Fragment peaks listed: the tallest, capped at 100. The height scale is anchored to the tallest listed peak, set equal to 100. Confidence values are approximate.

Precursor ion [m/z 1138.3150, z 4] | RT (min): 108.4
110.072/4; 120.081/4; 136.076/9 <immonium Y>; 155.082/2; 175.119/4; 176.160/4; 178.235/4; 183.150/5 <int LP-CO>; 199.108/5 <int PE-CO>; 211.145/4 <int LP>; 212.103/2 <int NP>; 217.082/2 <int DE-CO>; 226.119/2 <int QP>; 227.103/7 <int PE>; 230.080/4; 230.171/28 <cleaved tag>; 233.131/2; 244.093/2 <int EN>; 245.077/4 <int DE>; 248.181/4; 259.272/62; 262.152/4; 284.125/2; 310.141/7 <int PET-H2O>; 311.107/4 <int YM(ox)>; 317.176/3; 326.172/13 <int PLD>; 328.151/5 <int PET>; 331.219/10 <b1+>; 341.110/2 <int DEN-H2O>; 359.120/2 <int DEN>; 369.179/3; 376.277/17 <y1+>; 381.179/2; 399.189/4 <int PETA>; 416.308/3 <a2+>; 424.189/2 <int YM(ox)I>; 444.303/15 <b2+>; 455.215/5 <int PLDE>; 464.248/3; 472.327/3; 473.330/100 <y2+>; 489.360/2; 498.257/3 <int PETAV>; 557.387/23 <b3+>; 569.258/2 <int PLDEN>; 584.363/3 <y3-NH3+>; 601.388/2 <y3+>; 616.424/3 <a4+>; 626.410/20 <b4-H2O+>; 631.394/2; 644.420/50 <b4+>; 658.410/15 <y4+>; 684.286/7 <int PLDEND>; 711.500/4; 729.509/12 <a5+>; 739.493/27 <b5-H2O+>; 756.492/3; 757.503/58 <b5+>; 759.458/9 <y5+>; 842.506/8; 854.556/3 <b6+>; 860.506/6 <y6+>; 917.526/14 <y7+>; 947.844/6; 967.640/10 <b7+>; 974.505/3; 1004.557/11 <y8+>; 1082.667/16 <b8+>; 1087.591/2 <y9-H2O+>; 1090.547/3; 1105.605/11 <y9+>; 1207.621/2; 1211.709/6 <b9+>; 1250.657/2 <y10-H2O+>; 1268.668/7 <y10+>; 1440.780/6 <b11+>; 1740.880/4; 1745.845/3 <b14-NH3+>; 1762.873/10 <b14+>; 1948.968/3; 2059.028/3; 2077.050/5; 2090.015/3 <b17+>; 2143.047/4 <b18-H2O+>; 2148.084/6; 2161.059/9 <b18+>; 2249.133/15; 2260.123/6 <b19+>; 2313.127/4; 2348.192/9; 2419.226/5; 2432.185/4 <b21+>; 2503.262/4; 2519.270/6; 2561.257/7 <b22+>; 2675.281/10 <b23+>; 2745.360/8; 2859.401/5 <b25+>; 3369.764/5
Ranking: {"(tmt)-TILSLPLDENDEGNPETAVTAENLAYM(ox)IYTSGTTGQPK(tmt) with a sodium ion in place of a proton (+21.982 Da) (unlocalised)": "90%"}
Organism: Bacillus subtilis

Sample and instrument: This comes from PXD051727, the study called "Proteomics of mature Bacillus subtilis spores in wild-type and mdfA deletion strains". Source species: Bacillus subtilis PY79. Sample conditions: strain: PY79; material: mature spores; extract: high pH reversed-phase peptide fraction; fraction: 4. Proteins were subjected to digestion with trypsin. Which instrument? Orbitrap Fusion.